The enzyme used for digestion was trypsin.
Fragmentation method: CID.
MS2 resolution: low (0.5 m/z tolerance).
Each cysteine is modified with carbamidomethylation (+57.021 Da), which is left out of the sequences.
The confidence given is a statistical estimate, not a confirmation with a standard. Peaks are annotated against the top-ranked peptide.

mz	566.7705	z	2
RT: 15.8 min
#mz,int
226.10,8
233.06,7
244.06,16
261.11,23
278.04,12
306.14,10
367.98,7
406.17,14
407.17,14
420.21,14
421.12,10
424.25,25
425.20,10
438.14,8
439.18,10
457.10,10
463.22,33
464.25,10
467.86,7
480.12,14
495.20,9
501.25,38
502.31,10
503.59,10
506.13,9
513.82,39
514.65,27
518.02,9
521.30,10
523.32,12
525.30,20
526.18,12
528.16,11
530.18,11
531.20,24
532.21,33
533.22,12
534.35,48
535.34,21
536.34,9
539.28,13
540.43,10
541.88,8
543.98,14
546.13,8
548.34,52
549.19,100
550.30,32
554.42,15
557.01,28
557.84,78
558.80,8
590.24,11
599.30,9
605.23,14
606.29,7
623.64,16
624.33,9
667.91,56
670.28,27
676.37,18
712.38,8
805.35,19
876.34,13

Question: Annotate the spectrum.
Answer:
* 406.17 = y4
* 463.22 = y5
* 534.35 = y6
* 605.23 = y7
* 676.37 = y8
* 805.35 = y9
* 876.34 = y10
* 457.10 = b6
* 528.16 = b7
* 599.30 = b8
* 670.28 = b9
* 439.18 = b6-H2O
* 557.84 = parent-H2O 2+
* 464.25 = y5 13C
* 535.34 = y6 13C
* 606.29 = y7 13C

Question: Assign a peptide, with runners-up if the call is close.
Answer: GAGAAEAAAGSSGR
Posterior probability: 99%

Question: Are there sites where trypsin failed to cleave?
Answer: None.

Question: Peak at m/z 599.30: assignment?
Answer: The ion at m/z 599.30 is b8, corresponding to the first 8 residues (GAGAAEAA), charge 1+.